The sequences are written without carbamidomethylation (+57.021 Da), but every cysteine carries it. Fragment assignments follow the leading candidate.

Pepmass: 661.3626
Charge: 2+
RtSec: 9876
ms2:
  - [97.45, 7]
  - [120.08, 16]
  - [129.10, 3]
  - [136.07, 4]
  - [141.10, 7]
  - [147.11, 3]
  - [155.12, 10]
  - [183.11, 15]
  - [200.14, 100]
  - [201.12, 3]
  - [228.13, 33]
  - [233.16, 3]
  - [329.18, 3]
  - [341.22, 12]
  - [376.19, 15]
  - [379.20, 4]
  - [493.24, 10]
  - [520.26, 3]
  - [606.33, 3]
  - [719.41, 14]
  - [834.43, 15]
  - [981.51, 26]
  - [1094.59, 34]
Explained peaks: 120.08 is imm(F) | 129.10 is y_1-H2O | 147.11 is y_1 | 200.14 is a_2 | 228.13 is b_2 | 329.18 is LNT internal | 341.22 is b_3 | 376.19 is LFD internal | 379.20 is y_3 | 493.24 is y_4 | 606.33 is y_5 | 719.41 is y_6 | 834.43 is y_7 | 981.51 is y_8 | 1094.59 is y_9
Candidate: NILFDLLNTMK
ID confidence: 0.99
Mods: none
Molecular formula: C60H100N14O17S
Monoisotopic mass: 1320.7112 Da
Error: -0.4 ppm
Taxon: Plasmodium berghei
Observed mass: 1320.711 Da
Order taken from the database: N1-I2, T9-M10

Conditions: Enzyme used for proteolysis: trypsin. The data come from Q Exactive Plus.